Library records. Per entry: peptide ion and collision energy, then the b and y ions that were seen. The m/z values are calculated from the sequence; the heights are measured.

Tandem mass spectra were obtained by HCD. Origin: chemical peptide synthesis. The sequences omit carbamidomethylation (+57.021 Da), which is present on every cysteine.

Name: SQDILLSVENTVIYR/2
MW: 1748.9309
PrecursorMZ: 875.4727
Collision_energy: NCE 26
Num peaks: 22
175.1190 60 y1
216.0979 220 b2
331.1248 579 b3
338.1823 120 y2
444.2089 400 b4
451.2664 140 y3
550.3348 60 y4
557.2930 340 b5
651.3824 50 y5
670.3770 130 b6
757.4091 50 b7
765.4254 140 y6
856.4775 20 b8
894.4680 430 y7
985.5201 10 b9
993.5364 290 y8
1080.5684 999 y9
1193.6525 659 y10
1200.6107 20 b11
1306.7366 440 y11
1419.8206 50 y12
1534.8475 100 y13

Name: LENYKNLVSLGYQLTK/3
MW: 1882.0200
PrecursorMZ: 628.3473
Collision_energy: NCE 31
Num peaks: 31
147.1128 250 y1
243.1339 360 b2
248.1605 200 y2
326.6869 20 y5^2+
357.1768 120 b3
361.2445 220 y3
381.6927 30 b6^2+
411.7396 50 y7^2+
438.2347 80 b7^2+
487.7689 30 b8^2+
489.3031 130 y4
520.2402 130 b4
531.2849 60 b9^2+
618.3533 30 y11^2+
648.3351 90 b5
652.3665 190 y5
682.4008 50 y12^2+
709.3879 989 y6
761.8986 20 b13^2+
762.3781 280 b6
763.9325 20 y13^2+
820.9540 90 y14^2+
822.4720 230 y7
875.4622 490 b7
885.4753 50 y15^2+
909.5040 999 y8
974.5306 70 b8
1008.5724 140 y9
1061.5626 70 b9
1121.6565 30 y10
1235.6995 40 y11

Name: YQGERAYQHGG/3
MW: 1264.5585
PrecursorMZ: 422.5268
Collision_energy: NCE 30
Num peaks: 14
133.0608 60 y2
270.1197 390 y3
292.1292 100 b2
353.1694 10 b6^2+
394.6935 50 y7^2+
398.1783 30 y4
459.2148 40 y8^2+
487.7256 999 y9^2+
551.7549 470 y10^2+
561.2416 30 y5
632.2787 30 y6
705.3315 360 b6
788.3798 50 y7
996.4534 20 b8

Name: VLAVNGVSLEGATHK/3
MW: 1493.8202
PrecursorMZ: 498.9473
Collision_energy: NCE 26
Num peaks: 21
147.1128 20 y1
213.1598 260 b2
284.1717 20 y2
284.1969 70 b3
378.2060 20 y7^2+
385.2194 20 y3
421.7220 30 y8^2+
471.2562 20 y9^2+
499.7669 40 y10^2+
513.2780 110 y5
554.3297 30 b6
556.7884 240 y11^2+
606.3226 180 y12^2+
641.8411 999 y13^2+
698.3832 220 y14^2+
740.4301 10 b8
755.4046 90 y7
842.4366 250 y8
941.5051 30 y9
998.5266 60 y10
1112.5695 60 y11

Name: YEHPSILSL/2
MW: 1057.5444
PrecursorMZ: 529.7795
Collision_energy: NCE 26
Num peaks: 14
110.0706 40 imm(H)
132.1019 400 y1
219.1339 999 y2
293.1132 20 b2
332.2180 50 y3
364.1741 20 b6^2+
420.7162 50 b7^2+
430.1721 210 b3
464.2322 140 b8^2+
614.2569 50 b5
629.3868 20 y6
727.3409 370 b6
840.4250 919 b7
927.4570 370 b8

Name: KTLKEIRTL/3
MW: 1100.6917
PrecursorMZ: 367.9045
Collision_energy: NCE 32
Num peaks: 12
132.1019 47 y1
230.1499 35 b2
233.1496 59 y2
343.2340 82 b3
380.2398 259 y6^2+
389.2507 458 y3
436.7818 47 y7^2+
487.3057 82 y8^2+
502.3347 858 y4
631.3774 999 y5
759.4723 705 y6
872.5564 35 y7